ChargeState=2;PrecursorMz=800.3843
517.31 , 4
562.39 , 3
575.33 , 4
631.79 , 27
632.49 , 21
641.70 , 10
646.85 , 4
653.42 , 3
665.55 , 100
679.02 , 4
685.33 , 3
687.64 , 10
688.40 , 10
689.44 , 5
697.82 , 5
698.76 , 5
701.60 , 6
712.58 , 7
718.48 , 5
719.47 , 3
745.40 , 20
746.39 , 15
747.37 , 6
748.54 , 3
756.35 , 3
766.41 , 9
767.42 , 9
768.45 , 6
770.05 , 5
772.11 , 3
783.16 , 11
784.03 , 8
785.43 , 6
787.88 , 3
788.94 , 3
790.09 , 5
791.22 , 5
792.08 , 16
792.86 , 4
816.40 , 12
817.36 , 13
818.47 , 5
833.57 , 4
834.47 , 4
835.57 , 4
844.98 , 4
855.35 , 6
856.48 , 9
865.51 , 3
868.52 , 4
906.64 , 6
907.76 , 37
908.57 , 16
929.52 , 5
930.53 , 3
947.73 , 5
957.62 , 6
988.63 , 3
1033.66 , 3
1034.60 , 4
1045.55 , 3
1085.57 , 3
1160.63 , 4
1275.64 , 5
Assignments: 517.31 y7, 653.42 b6-H2O, 687.64 y17++, 745.40 y11, 756.35 a7, 766.41 b7-H2O, 767.42 b7-NH3, 768.45 b7-NH3 M+1, 816.40 y12, 855.35 b8, 929.52 y13
Possible identities:
* LLVDDDLAGGGGGGGGGGR, good
Chemical formula: C64H106N22O26 | Precursor error: -6.8 ppm | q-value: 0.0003 | Species: Chlamydomonas reinhardtii | Measured neutral mass: 1598.754 Da | Order taken from the database: V3-D6, G13-R19

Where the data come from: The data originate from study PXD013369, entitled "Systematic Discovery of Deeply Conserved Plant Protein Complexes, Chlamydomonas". Sample source (organism): Chlamydomonas reinhardtii. Sample conditions: run type: fraction series; strain: UTEX 2337 (cell wall-less); material: whole cells; extract: nuclear extract (CelLytic PN kit); method: size exclusion fractionation (BioSep-SEC-s4000), Orbitrap Fusion; fraction: 34. The digestion used trypsin. The fragment scans are low resolution (about ±0.5 m/z).